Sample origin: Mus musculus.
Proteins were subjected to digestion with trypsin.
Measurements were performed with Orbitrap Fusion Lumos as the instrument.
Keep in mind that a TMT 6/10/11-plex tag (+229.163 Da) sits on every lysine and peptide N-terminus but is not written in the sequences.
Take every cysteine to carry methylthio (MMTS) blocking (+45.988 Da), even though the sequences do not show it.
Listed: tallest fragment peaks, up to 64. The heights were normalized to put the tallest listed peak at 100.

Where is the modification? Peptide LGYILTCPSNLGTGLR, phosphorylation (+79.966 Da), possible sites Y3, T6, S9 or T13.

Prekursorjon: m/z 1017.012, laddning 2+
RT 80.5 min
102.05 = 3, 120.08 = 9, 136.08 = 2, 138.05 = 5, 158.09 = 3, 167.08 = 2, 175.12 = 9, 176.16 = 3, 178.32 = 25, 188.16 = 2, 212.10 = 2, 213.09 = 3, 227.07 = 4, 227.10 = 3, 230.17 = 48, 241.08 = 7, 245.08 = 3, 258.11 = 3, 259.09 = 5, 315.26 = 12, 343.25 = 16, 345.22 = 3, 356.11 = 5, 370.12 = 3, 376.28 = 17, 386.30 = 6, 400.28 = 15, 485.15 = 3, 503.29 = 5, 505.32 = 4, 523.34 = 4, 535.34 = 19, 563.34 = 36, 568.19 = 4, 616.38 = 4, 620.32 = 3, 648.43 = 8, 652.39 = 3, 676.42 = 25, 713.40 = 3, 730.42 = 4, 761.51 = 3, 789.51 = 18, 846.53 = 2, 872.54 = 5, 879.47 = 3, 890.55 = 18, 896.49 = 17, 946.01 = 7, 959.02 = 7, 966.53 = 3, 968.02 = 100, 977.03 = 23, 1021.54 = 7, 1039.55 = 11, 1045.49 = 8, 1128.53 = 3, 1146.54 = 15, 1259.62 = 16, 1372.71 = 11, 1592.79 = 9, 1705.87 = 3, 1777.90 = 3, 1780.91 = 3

Ion(s) b6 at 890.55 and b7 at 1039.55: match for S9, no match for T6. Evidence: y5 at 503.29, y6 at 616.38 and y7 at 730.42. Fits S9. Does not fit T13. Placement on S9 fits b3 at 563.34, b4 at 676.42 and b6 at 890.55; placement on Y3 does not. Modified at S9: LGYILTCPS[Phospho]NLGTGLR.

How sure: 99%
Peak assignments: immonium Y 136.08, y1-NH3 158.09, y1 175.12, whole tag 230.17, a1 315.26, b1 343.25, y3 345.22, b2 400.28, y5 503.29, a3 535.34, b3 563.34, y6 616.38, a4 648.43, b4 676.42, y7-NH3 713.40, y7 730.42, a5 761.51, b5 789.51, b6-H2O 872.54, b6 890.55, y9-H3PO4 896.49, precursor-H3PO4(2+) 968.02, b7-H2O 1021.54, b7 1039.55, y10-H3PO4 1045.49, y11-H3PO4 1146.54, y12-H3PO4 1259.62, y13-H3PO4 1372.71, y15-H3PO4 1592.79